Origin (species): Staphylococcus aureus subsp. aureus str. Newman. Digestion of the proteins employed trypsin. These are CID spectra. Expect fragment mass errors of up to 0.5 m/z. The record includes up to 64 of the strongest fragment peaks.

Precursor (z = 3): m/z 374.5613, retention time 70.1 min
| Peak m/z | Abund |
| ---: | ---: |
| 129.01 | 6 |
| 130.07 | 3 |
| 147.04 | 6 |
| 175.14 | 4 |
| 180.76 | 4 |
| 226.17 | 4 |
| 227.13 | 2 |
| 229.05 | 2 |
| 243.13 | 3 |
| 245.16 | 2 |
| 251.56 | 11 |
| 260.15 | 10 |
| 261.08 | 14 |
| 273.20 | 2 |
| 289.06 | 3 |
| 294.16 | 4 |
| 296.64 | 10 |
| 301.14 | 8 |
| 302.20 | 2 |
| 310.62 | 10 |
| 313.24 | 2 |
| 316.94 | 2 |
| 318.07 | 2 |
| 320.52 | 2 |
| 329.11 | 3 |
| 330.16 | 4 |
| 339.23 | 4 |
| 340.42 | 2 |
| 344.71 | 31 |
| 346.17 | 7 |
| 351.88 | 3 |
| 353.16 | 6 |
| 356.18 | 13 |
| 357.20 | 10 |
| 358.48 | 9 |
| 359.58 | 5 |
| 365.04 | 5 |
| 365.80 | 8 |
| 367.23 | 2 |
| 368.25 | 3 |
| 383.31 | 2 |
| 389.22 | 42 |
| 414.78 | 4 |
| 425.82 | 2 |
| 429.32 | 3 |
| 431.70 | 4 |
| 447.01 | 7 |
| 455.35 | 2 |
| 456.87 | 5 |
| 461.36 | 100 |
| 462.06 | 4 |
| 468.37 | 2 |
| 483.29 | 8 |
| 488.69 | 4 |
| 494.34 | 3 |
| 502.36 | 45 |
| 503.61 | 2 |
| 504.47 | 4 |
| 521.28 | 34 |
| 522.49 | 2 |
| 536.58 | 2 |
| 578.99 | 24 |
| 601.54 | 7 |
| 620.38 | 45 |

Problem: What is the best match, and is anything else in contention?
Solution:
- (cam)-VHINVIEIK - 0.90

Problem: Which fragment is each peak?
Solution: 502.36 y4 | 620.38 b5 | 389.22 y3 | 521.28 b4 | 261.08 b4 2+ | 251.56 y4 2+ | 260.15 y2 | 310.62 b5 2+ | 358.48 y6 2+ or b6-H2O 2+ | 483.29 y8 2+ | 147.04 y1 | 294.16 b2 | 414.78 y7 2+

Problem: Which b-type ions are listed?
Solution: b2, b4 and b5.

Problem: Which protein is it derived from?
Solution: Small ribosomal subunit protein uS3 (rpsC, A6QJ86), residues 98 to 106.

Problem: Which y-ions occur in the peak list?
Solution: y1, y2, y3, y4, y7 and y8.